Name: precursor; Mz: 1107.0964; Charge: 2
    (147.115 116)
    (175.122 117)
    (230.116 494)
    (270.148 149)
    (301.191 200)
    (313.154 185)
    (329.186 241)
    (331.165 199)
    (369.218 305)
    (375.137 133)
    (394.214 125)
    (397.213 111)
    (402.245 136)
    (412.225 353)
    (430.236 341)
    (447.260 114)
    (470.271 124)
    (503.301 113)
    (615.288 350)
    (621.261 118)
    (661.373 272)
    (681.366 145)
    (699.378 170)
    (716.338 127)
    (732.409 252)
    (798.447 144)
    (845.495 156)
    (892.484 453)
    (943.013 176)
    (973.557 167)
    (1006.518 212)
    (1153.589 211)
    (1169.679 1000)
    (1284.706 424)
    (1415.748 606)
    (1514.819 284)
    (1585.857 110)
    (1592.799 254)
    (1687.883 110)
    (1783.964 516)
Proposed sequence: TGAVTPTAVMDPVQLAGTTVQR (confidence 99%)
Mods: none
Calculated mass: 2212.1522 Da
Precursor mass error: +11.8 ppm
Explained intensity: 79%
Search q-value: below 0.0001
Neutral mass: 2212.178 Da
Residues whose order the peaks leave open: T1-A3, P6-T7, P12-V13, G17-T18, T19-Q21
Fragment assignments:
mz,ion
175.122,y1
503.301,y4
661.373,y6
732.409,y7
845.495,y8
973.557,y9
1169.679,y11
1284.706,y12
1415.748,y13
1514.819,y14
1585.857,y15
1783.964,y17
892.484,y17^2
943.013,y18^2
230.116,b3
329.186,b4
430.236,b5
699.378,b8
798.447,b9
412.225,b5-H2O
681.366,b8-H2O
301.191,a4
270.148,int. PTA
331.165,int. AGTT
369.218,int. AVTP
615.288,int. PTAVMD
Looks chimeric with: MSSSIDPDNLFGESGTTEVVK, charge 2, m/z 1107.03; its peaks: y1 147.115, b6 621.261, y10 1006.518, y11 1153.589, y15 1592.799

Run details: The sample was digested using trypsin. For these measurements the instrument was Q Exactive HF-X and fragmentation was done by HCD.